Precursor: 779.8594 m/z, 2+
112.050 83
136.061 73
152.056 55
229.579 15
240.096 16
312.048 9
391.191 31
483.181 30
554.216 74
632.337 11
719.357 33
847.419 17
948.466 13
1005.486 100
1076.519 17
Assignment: [Gln->pyro-Glu]-QQENAGTQSQLSER, 0.99
PTMs: cyclisation to pyroglutamate on the N-terminus
Theoretical neutral mass: 1557.7019 Da
Bonds covered: 8 of 13
Protein: Cell division protein ZapA (VC_2478, Q9KP95)
Location: 69-82
Observed mass: 1557.704 Da
Order taken from the database: Q1-Q2, E3-N4, Q10-L11, S12-R14
Marked peaks:
112.050 83 ?
136.061 73 ?
152.056 55 ?
229.579 15 ?
240.096 16 b_2
312.048 9 ?
391.191 31 y_3
483.181 30 b_4
554.216 74 b_5
632.337 11 y_5
719.357 33 y_6
847.419 17 y_7
948.466 13 y_8
1005.486 100 y_9
1076.519 17 y_10

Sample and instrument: Organism(s): Vibrio cholerae O1 biovar El Tor str. N16961. Co-immunoprecipitation proteomics to identify proteins binding the small protein VcdP in Vibrio cholerae. Wild-type cells carrying an empty vector control or a SPA-tagged VcdP over-expression plasmid were pulled down with anti-FLAG antibody, in three replicates each. Experimental condition: material: cell lysate immunoprecipitate; genotype: wild type with SPA-tagged vcdP over-expression plasmid; treatment: anti-FLAG pull-down; medium: LB; time: mid-log phase. Digestion was done with trypsin. Peptides were fragmented with HCD and the spectra were recorded on Q Exactive Plus.